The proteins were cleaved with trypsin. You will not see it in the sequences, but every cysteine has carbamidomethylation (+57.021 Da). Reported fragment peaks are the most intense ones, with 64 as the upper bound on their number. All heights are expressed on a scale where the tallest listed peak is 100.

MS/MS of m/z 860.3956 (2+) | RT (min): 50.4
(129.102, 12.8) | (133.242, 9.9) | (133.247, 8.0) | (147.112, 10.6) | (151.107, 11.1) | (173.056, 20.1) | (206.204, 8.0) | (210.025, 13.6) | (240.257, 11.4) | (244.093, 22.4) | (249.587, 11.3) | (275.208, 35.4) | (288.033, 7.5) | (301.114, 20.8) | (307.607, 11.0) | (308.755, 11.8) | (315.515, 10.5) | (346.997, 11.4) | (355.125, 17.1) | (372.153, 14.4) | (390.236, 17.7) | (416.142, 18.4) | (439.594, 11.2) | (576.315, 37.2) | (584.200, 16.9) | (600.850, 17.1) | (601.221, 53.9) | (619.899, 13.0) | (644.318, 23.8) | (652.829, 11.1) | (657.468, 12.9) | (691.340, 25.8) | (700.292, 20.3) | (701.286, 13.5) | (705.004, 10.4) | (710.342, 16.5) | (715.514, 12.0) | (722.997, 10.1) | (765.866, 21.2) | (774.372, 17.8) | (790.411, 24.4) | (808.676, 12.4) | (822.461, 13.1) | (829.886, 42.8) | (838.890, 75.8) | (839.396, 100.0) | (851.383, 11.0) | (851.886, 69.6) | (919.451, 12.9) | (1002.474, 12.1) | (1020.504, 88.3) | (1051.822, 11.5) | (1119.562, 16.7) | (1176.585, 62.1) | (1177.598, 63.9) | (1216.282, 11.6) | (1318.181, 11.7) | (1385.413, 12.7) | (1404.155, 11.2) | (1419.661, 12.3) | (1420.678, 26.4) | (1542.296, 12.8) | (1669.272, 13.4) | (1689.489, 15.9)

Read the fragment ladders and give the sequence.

For the precursor at m/z 860.3956 in charge state 2+, the neutral mass is 1718.777 Da.

Reading the y ions from the C-terminus, with water plus a proton (19.018) as the start:
y1 147.112: +128.094 = K
y2 275.208: +128.096 = K
y3 390.236: +115.028 = D
y4 576.315: +186.079 = W
y5 691.340: +115.025 = D
y6 790.411: +99.071 = V
y7 919.451: +129.040 = E
y8 1020.504: +101.053 = T
y9 1119.562: +99.058 = V
y10 1176.585: +57.023 = G
y12 1419.661: +243.076 = maybe D + Q, or E + N; order not shown
Mass difference, last y ion to MH+: 300.12 = maybe H + Y, or N + W; order not shown

b ions, from the N-terminus, starting at a proton (1.007):
b ion 173.056: +172.049 = maybe D + G; order not shown
b ion 301.114: +128.058 = Q
b ion 416.142: +115.028 = D
b ion 601.221: +185.079 = maybe A + N, or G + Q; order not shown
b ion 700.292: +99.071 = V

Joining the ladders at b 416.142 and y 1176.585: 128.06 = Q

Sequence with mass gaps: (172.049 Da)QDQGVTEVDWDKK.

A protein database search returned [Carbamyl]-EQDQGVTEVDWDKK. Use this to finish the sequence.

[Carbamyl]-E weighs 172.048, for the gap of 172.049.
Peptide mass: 1718.775 Da (calculated).

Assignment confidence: highly likely
Peak assignments: 147.112 y1, 275.208 y2, 390.236 y3, 576.315 y4, 691.340 y5, 790.411 y6, 919.451 y7, 1020.504 y8, 1119.562 y9, 1176.585 y10, 652.829 y11^2, 1419.661 y12, 710.342 y12^2, 774.372 y13^2, 173.056 b1, 301.114 b2, 416.142 b3, 601.221 b5, 700.292 b6, 129.102 y1-18, 644.318 y11-17^2, 765.866 y13-17^2, 584.200 b5-17, 851.383 prec-18^2, 851.886 prec-17^2, 244.093 internal-QD, 372.153 internal-QDQ, 1177.598 y10 isotope